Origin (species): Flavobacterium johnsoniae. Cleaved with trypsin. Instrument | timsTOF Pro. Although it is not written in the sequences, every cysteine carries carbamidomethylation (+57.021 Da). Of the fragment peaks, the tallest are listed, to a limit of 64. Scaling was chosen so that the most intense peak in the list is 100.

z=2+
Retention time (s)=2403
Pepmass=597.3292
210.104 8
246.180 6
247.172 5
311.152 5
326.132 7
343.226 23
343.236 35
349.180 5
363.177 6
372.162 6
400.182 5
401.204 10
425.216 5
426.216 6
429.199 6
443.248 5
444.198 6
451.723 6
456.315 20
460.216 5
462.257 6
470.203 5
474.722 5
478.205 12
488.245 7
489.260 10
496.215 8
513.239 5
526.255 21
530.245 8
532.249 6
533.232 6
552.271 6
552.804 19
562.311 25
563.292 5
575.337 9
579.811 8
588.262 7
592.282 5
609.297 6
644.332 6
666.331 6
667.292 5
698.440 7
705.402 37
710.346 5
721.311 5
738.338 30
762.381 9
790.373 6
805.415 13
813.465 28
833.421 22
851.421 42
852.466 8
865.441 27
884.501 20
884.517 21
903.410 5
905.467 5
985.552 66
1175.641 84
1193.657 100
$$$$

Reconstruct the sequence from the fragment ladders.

The precursor appears at m/z 597.3292 with charge 2+; its neutral mass is 1192.644 Da.

We read the y series from the C-terminus, starting from water plus a proton (19.018):
y2 246.180: +227.162 = maybe K + V; order not shown
y3 343.236: +97.056 = P
y4 456.315: +113.079 = L/I
y6 698.440: +242.125 = maybe E + L/I, or K + N; order not shown
y7 813.465: +115.025 = D
y8 884.501: +71.036 = A
y9 985.552: +101.051 = T
Gap between the last y ion and the whole peptide (MH+): 208.10 = maybe A + H; order not shown

Series: b; read from: N-terminus; start: a proton (1.007):
b? 496.215: +495.208 = an unread stretch
b? 609.297: +113.082 = L/I
b? 738.338: +129.041 = E
b? 851.421: +113.083 = L/I
The whole peptide (MH+ - H2O) lies 324.22 above the last b ion, matching an unread stretch

Sequence with mass gaps: <208.10>TADLELP<227.162>. Read L as L or I.

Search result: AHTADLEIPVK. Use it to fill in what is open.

208.10: AH, 208.096 by calculation
227.162: VK, 227.163 by calculation
Whole peptide: calculated 1192.645 Da, measured 1192.644.

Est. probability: 99%
Labelled peaks:
* 246.18 = y2
* 343.24 = y3
* 456.32 = y4
* 698.44 = y6
* 813.47 = y7
* 884.50 = y8
* 985.55 = y9
* 496.22 = b5
* 609.30 = b6
* 738.34 = b7
* 851.42 = b8
* 426.22 = b8++
* 552.80 = y10-H2O++
* 363.18 = b4-H2O
* 478.21 = b5-H2O
* 833.42 = b8-H2O
* 710.35 = a7
* 401.20 = internal-TADL
* 429.20 = internal-ADLE